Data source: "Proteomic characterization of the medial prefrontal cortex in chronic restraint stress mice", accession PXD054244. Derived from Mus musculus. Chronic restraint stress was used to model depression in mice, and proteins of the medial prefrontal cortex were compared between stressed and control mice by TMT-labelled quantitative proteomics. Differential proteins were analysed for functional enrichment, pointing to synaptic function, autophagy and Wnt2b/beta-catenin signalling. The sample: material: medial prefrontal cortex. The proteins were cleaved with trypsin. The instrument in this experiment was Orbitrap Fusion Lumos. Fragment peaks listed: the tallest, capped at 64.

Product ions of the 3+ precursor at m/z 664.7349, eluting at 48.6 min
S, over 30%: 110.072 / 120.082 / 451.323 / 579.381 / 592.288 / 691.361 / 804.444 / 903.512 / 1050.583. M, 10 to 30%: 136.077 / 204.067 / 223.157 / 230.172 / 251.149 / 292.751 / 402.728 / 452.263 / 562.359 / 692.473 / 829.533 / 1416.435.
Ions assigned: 110.072 Imm-H; 120.082 Imm-F; 451.323 y1+; 562.359 y2-NH3+; 579.381 y2+; 592.288 b3+; 691.361 b4+; 692.473 y3+; 804.444 b5+; 829.533 y4+; 903.512 b6+; 1050.583 b7+
Candidate peptides:
1. [+304.2071]-GDDVIVFLHIQK[+304.2071] | 99%
Mods: a TMTpro tag on the N-terminus and a TMTpro tag on K12; Elemental formula: C80[13C]14H152N18[15N]4O24; Theoretical neutral mass: 1991.1701 Da; Share of listed intensity explained: 81%; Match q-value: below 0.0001; Neutral mass: 1991.183 Da; Order taken from the database: G1-D3